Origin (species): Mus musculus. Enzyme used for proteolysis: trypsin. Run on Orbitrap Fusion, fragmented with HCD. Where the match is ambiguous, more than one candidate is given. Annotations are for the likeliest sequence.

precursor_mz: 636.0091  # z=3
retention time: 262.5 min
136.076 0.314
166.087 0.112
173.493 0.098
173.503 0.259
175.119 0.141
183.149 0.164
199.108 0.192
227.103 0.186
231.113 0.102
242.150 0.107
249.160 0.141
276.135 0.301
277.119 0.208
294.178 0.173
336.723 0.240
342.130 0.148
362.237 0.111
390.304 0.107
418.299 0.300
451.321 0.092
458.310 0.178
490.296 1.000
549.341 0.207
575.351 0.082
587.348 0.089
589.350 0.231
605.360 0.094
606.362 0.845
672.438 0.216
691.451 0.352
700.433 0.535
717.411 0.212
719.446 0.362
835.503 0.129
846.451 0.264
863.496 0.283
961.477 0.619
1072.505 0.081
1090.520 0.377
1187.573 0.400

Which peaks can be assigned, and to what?
175.119 = y_1+ | 199.108 = int. PE-CO | 227.103 = int. PE | 342.130 = int. PED | 390.304 = a_1+ | 418.299 = b_1+ | 458.310 = y_4+ | 549.341 = b_2+ | 589.350 = y_5+ | 606.362 = b_3+ | 691.451 = a_4+ | 717.411 = y_6+ | 719.446 = b_4+ | 846.451 = y_7+ | 961.477 = y_8+ | 1072.505 = y_9-H2O+ | 1090.520 = y_9+ | 1187.573 = y_10+

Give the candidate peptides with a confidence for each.
(+304.21)-IMGIPEDEQMGLLR
Confidence: 99%
Close rivals: none

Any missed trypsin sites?
No.